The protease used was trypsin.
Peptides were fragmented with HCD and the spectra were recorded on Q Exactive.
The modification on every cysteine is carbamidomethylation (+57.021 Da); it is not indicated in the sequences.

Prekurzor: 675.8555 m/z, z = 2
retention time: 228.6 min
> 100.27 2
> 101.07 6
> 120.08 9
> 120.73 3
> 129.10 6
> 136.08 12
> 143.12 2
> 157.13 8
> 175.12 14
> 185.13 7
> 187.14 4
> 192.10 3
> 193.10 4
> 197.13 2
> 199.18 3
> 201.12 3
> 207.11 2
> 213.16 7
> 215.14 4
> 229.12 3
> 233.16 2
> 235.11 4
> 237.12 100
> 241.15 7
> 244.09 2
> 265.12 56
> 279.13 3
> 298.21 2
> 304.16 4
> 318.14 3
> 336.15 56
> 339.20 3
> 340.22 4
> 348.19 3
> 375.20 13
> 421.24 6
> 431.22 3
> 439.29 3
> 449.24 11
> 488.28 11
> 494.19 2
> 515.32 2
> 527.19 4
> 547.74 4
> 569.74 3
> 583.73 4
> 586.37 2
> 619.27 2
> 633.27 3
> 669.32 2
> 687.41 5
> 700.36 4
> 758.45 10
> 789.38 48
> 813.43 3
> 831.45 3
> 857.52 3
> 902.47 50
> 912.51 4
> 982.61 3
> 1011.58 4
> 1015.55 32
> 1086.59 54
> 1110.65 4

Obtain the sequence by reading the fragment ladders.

Precursor m/z 675.8555, charge 2+, neutral mass 1349.696 Da.

We read the y series from the C-terminus, starting from water plus a proton (19.018):
y1 175.12: +156.10 = R
y2 304.16: +129.04 = E
y3 375.20: +71.04 = A
y4 488.28: +113.08 = L/I
y6 789.38: +301.10 = tentatively D + W, order unknown
y7 902.47: +113.09 = L/I
y8 1015.55: +113.08 = L/I
y9 1086.59: +71.04 = A
Whole peptide (MH+) minus the last y ion: 264.11 = tentatively T + Y, order unknown

The b-ion series, read from the N-terminus, with a start of 1.007 (one proton):
b2 265.12: +264.11 = tentatively T + Y, order unknown
b3 336.15: +71.03 = A
b4 449.24: +113.09 = L/I

The steps fix (264.11 Da)ALL(301.10 Da)LAER, where a mass stands for residues that they leave open. Each L may be isoleucine.

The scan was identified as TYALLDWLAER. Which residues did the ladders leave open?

Gap 264.11 -> TY (264.111)
Gap 301.10 -> DW (301.106)
Peptide mass: 1349.698 Da (calculated).

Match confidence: 99%
Fragment annotation:
- 175.12: y(1)+
- 304.16: y(2)+
- 375.20: y(3)+
- 488.28: y(4)+
- 789.38: y(6)+
- 902.47: y(7)+
- 1015.55: y(8)+
- 1086.59: y(9)+
- 265.12: b(2)+
- 336.15: b(3)+
- 449.24: b(4)+
- 318.14: b(3)-H2O+
- 431.22: b(4)-H2O+
- 237.12: a(2)+
- 421.24: a(4)+
- 157.13: int. AL-CO
- 185.13: int. AL
- 201.12: int. LD-CO
- 207.11: int. YA-CO
- 229.12: int. LD
- 235.11: int. YA
- 298.21: int. ALL
- 348.19: int. YAL
- 136.08: immonium Y